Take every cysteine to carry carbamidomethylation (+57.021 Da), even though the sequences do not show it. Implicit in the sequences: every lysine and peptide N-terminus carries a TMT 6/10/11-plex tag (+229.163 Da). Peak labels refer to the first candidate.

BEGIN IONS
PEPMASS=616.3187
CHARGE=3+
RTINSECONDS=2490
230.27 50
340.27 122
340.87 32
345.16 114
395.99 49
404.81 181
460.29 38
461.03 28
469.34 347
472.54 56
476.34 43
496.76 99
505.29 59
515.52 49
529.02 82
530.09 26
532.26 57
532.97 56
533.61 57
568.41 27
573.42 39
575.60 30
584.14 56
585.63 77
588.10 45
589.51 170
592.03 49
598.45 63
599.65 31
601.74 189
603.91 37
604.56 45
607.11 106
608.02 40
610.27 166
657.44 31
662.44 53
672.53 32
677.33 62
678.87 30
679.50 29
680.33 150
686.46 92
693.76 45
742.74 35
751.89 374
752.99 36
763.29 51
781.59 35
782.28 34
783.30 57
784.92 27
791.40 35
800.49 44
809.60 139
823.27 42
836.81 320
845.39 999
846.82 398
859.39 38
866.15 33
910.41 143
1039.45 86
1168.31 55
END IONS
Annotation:
| m/z | ion |
|---|---|
| 679.50 | y3 |
| 340.27 | y3++ |
| 404.81 | y4++ |
| 469.34 | y5++ |
| 686.46 | y9++ |
| 751.89 | y10++ |
| 345.16 | b1 |
| 476.34 | b2 |
| 680.33 | b4 |
| 910.41 | b6 |
| 1039.45 | b7 |
| 836.81 | b10++ |
| 505.29 | a3 |
| 610.27 | precursor-H2O+++ |
Possible peptides:
- DMGFTEEEFKR [near certain]
Modified residues: only the fixed ones | Molecular formula: C76[13C]8H129N17[15N]2O25S | Theoretical neutral mass: 1845.9337 Da | Mass error: +0.3 ppm | Intensity explained: 36% | Bond coverage: 7 of 10 | Neutral mass: 1845.934 Da

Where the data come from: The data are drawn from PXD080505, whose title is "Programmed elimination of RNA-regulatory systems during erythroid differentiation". Species listed for the study: Homo sapiens and Mus musculus. The digesting enzyme was trypsin. Fragmentation mode: CID. Fragment tolerance: 0.5 m/z.